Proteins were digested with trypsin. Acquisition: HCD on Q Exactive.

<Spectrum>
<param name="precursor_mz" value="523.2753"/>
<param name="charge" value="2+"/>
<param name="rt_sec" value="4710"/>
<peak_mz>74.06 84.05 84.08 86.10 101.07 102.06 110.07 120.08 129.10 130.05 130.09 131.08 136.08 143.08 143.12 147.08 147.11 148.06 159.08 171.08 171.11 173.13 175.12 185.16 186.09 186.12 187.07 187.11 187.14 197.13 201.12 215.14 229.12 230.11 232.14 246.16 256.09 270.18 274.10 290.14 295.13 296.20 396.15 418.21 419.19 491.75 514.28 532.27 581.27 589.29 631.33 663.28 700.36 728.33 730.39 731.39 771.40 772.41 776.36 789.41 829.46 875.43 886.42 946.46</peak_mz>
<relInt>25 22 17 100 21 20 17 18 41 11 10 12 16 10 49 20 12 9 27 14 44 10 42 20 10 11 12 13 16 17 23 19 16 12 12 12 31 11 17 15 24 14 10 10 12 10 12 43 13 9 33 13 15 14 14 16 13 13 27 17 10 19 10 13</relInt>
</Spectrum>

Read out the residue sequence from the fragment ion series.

The precursor m/z of 523.2753 at charge 2+ translates to a neutral mass of 1044.536 Da.

y series (read from the C-terminus; start 19.018, water plus a proton):
y1 147.11: +128.09 = K
y ion 663.28: +516.17 = an unresolved gap
y ion 776.36: +113.08 = L/I
y ion 875.43: +99.07 = V
From: last y ion; to: whole peptide (MH+); difference: 170.11 = perhaps A + V, or G + L/I (order unknown)

b ions read from the N-terminal end; the starting point is a proton (1.007):
b2 171.11: +170.10 = perhaps A + V, or G + L/I (order unknown)
b3 270.18: +99.07 = V

These singly charged ions give only part of the sequence: <gap 170.10>VL<gap 516.17>K. L is written for L/I.

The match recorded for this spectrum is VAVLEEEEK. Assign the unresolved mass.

170.10 Da is VA, whose residues add up to 170.106.
516.17 Da is EEEE, whose residues add up to 516.170.
Calculated mass 1044.534 Da; observed 1044.536 Da.

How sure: 99%
Explained peaks: {"imm. E-18": 84.05, "imm. K-17": 84.08, "imm. L/I": 86.10, "imm. E": 102.06, "y1-18": 129.10, "y1-17": 130.09, "a2": 143.12, "y1": 147.11, "b2": 171.11, "b3": 270.18, "y5": 663.28, "y6": 776.36, "y7": 875.43}